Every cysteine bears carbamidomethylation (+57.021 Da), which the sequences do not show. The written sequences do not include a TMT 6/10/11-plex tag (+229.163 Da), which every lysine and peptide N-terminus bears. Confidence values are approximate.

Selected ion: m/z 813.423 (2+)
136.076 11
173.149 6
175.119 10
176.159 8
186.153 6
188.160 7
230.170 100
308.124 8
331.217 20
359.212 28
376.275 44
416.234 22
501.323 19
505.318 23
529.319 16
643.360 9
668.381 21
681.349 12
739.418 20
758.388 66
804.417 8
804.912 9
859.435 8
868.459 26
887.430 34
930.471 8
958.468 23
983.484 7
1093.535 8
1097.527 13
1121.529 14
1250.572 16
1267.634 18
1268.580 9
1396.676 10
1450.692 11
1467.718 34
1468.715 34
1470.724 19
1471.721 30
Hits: {"EGLNDEAYEK": "99%"}
Mods: only the fixed ones
Chemical formula: C65[13C]8H114N14[15N]2O25
Cleavages seen: 9 of 9
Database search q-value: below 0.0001
Source protein: RE39629p (Dmel\CG7519, Q9VP29)
Protein's organism: Drosophila melanogaster
Neutral mass: 1624.831 Da
Fragment assignments:
136.076 11 imm. Y
173.149 6 unknown
175.119 10 unknown
176.159 8 unknown
186.153 6 unknown
188.160 7 unknown
230.170 100 tag ion
308.124 8 unknown
331.217 20 a1
359.212 28 b1
376.275 44 y1
416.234 22 b2
501.323 19 a3
505.318 23 y2
529.319 16 b3
643.360 9 b4
668.381 21 y3
681.349 12 unknown
739.418 20 y4
758.388 66 b5
804.417 8 parent-H2O 2+
804.912 9 parent-NH3 2+
859.435 8 a6
868.459 26 y5
887.430 34 b6
930.471 8 a7
958.468 23 b7
983.484 7 y6
1093.535 8 a8
1097.527 13 y7
1121.529 14 b8
1250.572 16 b9
1267.634 18 y9
1268.580 9 unknown
1396.676 10 unknown
1450.692 11 unknown
1467.718 34 unknown
1468.715 34 unknown
1470.724 19 unknown
1471.721 30 unknown

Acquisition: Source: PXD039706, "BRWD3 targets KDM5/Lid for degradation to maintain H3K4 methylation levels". The sample under study is from Drosophila melanogaster. Recorded for this sample: material: embryos; time: 18-24 h after egg laying; extract: anti-HA immunoprecipitation; mixed conditions: BRWD3-HA IP and Oregon-R control IP, 3 replicates each. Proteins were digested with trypsin. Fragmentation: HCD; instrument: Orbitrap Fusion.